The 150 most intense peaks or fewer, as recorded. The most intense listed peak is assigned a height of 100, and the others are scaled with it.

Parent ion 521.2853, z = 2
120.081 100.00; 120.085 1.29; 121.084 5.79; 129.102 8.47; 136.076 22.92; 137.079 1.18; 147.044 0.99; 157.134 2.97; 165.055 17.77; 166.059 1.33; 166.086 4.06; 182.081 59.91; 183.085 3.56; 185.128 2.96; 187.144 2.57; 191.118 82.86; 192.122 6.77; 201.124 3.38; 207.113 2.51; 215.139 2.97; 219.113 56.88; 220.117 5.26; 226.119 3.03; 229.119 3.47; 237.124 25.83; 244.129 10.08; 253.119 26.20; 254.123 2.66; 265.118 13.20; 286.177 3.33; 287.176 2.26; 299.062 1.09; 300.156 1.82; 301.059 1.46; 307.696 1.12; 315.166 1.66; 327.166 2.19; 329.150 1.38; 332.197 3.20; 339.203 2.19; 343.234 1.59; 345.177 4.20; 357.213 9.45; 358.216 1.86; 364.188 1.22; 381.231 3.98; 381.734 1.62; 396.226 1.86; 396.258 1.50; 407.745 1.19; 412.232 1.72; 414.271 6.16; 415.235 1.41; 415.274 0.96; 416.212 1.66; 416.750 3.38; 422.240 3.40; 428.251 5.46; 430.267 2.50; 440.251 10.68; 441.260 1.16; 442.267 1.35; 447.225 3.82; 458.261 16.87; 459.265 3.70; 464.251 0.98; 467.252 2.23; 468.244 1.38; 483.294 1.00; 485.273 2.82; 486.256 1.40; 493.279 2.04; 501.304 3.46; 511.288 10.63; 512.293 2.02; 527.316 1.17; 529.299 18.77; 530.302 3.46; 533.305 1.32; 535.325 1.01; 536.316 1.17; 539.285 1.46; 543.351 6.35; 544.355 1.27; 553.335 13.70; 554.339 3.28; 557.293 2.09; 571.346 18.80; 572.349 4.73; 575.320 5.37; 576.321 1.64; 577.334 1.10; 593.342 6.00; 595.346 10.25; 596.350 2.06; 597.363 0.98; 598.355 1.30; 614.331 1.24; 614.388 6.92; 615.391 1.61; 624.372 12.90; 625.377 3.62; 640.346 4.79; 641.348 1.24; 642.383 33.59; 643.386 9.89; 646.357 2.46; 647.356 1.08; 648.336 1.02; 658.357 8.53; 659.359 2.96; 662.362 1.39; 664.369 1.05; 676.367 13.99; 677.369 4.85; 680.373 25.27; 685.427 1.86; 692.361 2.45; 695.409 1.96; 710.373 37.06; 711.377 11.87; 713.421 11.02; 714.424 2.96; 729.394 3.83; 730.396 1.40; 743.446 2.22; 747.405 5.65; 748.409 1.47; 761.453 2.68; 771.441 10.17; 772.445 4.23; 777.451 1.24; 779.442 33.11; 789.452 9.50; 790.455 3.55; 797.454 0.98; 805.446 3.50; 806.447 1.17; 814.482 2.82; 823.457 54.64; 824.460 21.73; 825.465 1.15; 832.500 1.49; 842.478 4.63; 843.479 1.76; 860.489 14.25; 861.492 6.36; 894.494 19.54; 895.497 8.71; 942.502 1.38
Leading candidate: FAIDKTIAY
Conf.: near certain, 99%
Alternative assignments: n/a
Modifications: none
Error: +1.7 ppm
Source protein: Sarcosine dehydrogenase, mitochondrial (SARDH, Q9UL12)
Neutral mass: 1040.556 Da
Stretches of unproven order: none
Interpreted peaks: y(1) = 182.081 | y(2) = 253.119 | y(4) = 467.252 | y(5) = 595.346 | y(6) = 710.373 | y(7) = 823.457 | y(7)²⁺ = 412.232 | y(8) = 894.494 | b(2) = 219.113 | b(3) = 332.197 | b(4) = 447.225 | b(5) = 575.320 | b(6) = 676.367 | b(7) = 789.452 | b(8) = 860.489 | y(5)-H2O = 577.334 | y(6)-H2O = 692.361 | y(7)-H2O = 805.446 | b(6)-H2O = 658.357 | b(7)-H2O = 771.441 | b(8)-H2O = 842.478 | a(2) = 191.118 | a(7) = 761.453 | int. AI-CO = 157.134 | int. AI = 185.128 | int. TI-CO = 187.144 | int. ID-CO = 201.124 | int. TI = 215.139 | int. ID = 229.119 | int. DK = 244.129 | int. TIA = 286.177 | int. AID = 300.156 | int. DKT-H2O = 327.166 | int. KTI = 343.234 | int. DKT = 345.177 | int. IDK = 357.213 | int. KTIA = 414.271 | int. AIDK = 428.251 | int. IDKT = 458.261 | imm. F = 120.081 | imm. Y = 136.076 | imm. F M+1 = 121.084 | imm. Y M+1 = 137.079 | y(1) M+1 = 183.085 | a(2) M+1 = 192.122 | b(2) M+1 = 220.117 | y(2) M+1 = 254.123 | int. IDK M+1 = 358.216 | int. KTIA M+1 = 415.274 | int. IDKT M+1 = 459.265 | b(5) M+1 = 576.321 | y(5) M+1 = 596.350 | b(6)-H2O M+1 = 659.359 | b(6) M+1 = 677.369 | y(6) M+1 = 711.377 | b(7)-H2O M+1 = 772.445 | b(7) M+1 = 790.455 | y(7)-H2O M+1 = 806.447 | y(7) M+1 = 824.460 | y(7) M+2 = 825.465 | b(8)-H2O M+1 = 843.479 | b(8) M+1 = 861.492 | y(8) M+1 = 895.497
Another precursor seems to contribute: TYVSGTLRF (2+, m/z 522.28): y(1) = 166.086 | b(2) = 265.118 | b(3) = 364.188 | y(4) = 536.316 | y(5) = 593.342 | y(6) = 680.373 | y(7) = 779.442 | y(8) = 942.502

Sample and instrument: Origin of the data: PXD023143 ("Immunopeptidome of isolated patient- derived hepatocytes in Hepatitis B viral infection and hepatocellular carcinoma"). The sample is from Homo sapiens. The peptides went into the measurement without being digested by a protease. The instrument in this experiment was Orbitrap Fusion Lumos; ions were fragmented by HCD.